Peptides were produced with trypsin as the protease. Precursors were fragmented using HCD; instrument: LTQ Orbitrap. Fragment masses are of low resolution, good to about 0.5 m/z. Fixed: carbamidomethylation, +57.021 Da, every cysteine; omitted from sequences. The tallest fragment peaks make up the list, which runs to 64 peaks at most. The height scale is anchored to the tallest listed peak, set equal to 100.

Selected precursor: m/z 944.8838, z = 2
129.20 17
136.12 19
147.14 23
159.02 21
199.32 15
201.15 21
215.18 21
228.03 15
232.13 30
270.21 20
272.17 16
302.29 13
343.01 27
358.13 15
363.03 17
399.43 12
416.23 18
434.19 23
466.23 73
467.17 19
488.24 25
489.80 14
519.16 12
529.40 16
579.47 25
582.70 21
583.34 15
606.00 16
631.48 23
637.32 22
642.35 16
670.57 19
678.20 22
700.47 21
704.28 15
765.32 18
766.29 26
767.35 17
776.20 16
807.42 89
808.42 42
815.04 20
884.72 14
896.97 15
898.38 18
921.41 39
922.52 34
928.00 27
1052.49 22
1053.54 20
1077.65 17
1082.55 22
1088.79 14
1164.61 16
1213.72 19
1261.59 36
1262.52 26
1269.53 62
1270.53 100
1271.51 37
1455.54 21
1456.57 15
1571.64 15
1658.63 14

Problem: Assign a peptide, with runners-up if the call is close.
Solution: ACSDWGCMNPMIGSFR [confident, 99%]

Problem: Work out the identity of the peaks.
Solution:
- 159.02: immonium W
- 232.13: b2
- 416.23: b4-H2O
- 434.19: b4
- 466.23: y4
- 467.17: y4 isotope
- 807.42: y7
- 808.42: y7 isotope
- 921.41: y8
- 1052.49: y9
- 1269.53: y11
- 1455.54: y12
- 1456.57: y12 isotope